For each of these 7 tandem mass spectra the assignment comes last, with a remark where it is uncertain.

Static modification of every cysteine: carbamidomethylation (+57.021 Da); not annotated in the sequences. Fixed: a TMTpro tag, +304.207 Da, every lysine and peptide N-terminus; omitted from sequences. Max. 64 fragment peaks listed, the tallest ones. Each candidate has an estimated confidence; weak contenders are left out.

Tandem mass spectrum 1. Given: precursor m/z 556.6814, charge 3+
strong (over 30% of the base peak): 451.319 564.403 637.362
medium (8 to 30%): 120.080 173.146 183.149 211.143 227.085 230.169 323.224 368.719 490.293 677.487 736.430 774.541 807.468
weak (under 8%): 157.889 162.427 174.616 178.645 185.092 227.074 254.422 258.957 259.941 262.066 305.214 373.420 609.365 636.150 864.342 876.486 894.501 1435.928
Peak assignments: 451.319 is y1 +K; 564.403 is y2 +L; 677.487 is y3 +L; 774.541 is y4 +P; 490.293 is b3 +GAG; 637.362 is b4 +F; 736.430 is b5 +V; 807.468 is b6 +A; 894.501 is b7 +S; 876.486 is b7-H2O; 609.365 is a4; 183.149 is PL-CO internal; 185.092 is SP internal; 211.143 is PL internal; 120.080 is immonium F; 305.214 is tag ion
Possible identities:
  GAGFVASPLLK, probability 99%
Molecular formula: C66[13C]14H132N14[15N]4O19
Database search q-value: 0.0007
From protein: Arylsulfatase B (Arsb, P50430)

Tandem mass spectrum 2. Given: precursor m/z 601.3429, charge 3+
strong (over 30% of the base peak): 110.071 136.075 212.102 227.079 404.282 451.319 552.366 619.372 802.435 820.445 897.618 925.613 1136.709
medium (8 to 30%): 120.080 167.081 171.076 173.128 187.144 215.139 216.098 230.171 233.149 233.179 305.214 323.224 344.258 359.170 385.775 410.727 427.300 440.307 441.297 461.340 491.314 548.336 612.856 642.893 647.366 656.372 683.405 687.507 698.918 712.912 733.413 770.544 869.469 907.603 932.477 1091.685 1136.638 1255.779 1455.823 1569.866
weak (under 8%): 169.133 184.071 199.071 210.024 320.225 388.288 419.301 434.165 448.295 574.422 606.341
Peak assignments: 451.319 is y1 +K; 552.366 is y2 +T; 683.405 is y3 +M; 869.469 is y5 +GE; 404.282 is b1 +V; 491.314 is b2 +S; 619.372 is b3 +Q; 733.413 is b4 +N; 820.445 is b5 +S; 802.435 is b5-H2O; 305.214 is tag ion
Possible identities:
  VSQNSLGEMTK, probability 90%
Molecular formula: C64[13C]14H134N16[15N]4O25S
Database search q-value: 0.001
From protein: Kinase D-interacting substrate of 220 kDa (Kidins220, Q9EQG6)

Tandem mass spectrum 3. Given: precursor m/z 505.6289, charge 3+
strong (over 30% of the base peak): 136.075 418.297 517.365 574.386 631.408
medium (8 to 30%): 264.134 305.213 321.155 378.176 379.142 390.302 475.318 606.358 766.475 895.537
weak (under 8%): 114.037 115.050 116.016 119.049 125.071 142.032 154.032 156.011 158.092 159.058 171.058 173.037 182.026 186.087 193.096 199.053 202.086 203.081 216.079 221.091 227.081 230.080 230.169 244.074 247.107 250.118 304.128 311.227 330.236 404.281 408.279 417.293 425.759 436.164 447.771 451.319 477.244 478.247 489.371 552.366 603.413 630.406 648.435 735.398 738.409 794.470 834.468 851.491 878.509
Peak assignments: 451.319 is y1 +K; 552.366 is y2 +T; 404.281 is b1 +V; 475.318 is b2 +A; 606.358 is b3 +M; 834.468 is b5 +ID; 305.213 is tag ion
Possible identities:
  VAMIDETK, probability 90%
Molecular formula: C54[13C]14H117N11[15N]4O20S
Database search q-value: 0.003
From protein: MICOS complex subunit Mic60 (Immt, Q3KR86)

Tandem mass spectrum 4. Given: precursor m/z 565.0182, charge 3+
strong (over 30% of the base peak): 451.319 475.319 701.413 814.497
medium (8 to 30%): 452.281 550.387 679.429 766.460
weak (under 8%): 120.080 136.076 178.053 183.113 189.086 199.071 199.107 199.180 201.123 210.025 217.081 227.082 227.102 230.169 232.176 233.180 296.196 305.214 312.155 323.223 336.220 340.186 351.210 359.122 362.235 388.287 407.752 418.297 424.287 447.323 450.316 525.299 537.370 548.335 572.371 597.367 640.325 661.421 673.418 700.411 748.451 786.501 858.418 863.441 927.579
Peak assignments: 451.319 is y1 +K; 679.429 is y3 +DI; 766.460 is y4 +S; 362.235 is b1 +G; 701.413 is b4 +EPL; 814.497 is b5 +I; 927.579 is b6 +I; 661.421 is y3-H2O; 748.451 is y4-H2O; 673.418 is a4; 786.501 is a5; 183.113 is IS-H2O internal; 199.107 is EP-CO internal; 201.123 is IS internal; 227.102 is EP internal; 340.186 is EPL internal; 305.214 is tag ion
Possible identities:
  GEPLIISDIK, probability 99%
Molecular formula: C65[13C]14H135N13[15N]4O22
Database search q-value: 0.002
From protein: Glutamate receptor-interacting protein 2 (Grip2, Q9WTW1)

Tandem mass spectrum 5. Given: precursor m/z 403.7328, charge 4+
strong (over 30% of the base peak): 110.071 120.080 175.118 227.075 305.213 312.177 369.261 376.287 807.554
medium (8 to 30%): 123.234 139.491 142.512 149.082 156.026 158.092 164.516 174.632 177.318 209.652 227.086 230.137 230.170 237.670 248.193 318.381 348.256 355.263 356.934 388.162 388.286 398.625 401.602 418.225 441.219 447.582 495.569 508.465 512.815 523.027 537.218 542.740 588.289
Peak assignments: 175.118 is y1 +R; 312.177 is y2 +H; 441.219 is y3 +E; 588.289 is y4 +F; 369.261 is b1(2+) +K; 512.815 is b4(2+) +ATD; 158.092 is y1-NH3; 110.071 is immonium H; 120.080 is immonium F; 305.213 is tag ion
Possible identities:
  KATDFEHR, probability 99%
Molecular formula: C59[13C]14H116N16[15N]4O20
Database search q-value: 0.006
From protein: ATP-dependent 6-phosphofructokinase, platelet type (Pfkp, P47860)

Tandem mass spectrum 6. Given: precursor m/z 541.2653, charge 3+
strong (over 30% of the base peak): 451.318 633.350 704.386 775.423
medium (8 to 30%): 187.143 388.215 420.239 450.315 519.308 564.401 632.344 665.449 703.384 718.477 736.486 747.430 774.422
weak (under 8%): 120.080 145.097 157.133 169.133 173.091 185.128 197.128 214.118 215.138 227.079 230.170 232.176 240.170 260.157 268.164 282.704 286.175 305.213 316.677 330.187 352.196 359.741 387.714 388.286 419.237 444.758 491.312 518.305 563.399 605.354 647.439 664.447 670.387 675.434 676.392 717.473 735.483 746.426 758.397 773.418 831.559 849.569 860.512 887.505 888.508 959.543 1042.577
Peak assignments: 670.387 is b3 +AFF; 120.080 is immonium F; 305.213 is tag ion
Possible identities:
  AFFPACYGGDGR, probability 60%

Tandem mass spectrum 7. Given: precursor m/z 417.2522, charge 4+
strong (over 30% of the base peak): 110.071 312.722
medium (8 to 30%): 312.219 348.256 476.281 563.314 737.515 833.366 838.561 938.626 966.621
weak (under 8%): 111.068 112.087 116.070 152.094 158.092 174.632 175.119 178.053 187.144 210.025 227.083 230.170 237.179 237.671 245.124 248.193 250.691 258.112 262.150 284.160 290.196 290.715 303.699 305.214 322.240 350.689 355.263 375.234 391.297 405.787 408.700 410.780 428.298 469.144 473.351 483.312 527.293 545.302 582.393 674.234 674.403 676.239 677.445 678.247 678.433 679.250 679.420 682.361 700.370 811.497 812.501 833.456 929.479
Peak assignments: 175.119 is y1 +R; 262.150 is y2 +S; 375.234 is y3 +L; 476.281 is y4 +T; 563.314 is y5 +S; 700.370 is y6 +H; 350.689 is y6(2+); 929.479 is y8 +TQ; 737.515 is b1 +K; 838.561 is b2 +T; 966.621 is b3 +Q; 158.092 is y1-NH3; 245.124 is y2-NH3; 545.302 is y5-H2O; 682.361 is y6-H2O; 410.780 is b2-H2O(2+); 938.626 is a3; 110.071 is immonium H; 112.087 is immonium R-NH3; 305.214 is tag ion
Possible identities:
  KTQHSTLSR, probability 99%
Molecular formula: C59[13C]14H126N18[15N]4O21
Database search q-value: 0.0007

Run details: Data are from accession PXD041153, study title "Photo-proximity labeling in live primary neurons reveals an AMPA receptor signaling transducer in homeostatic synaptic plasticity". Derived from Rattus norvegicus. Proteolysis: trypsin. Measurements were performed with Orbitrap Exploris 480 as the instrument. Note that fragments of known charge are reported as if singly charged.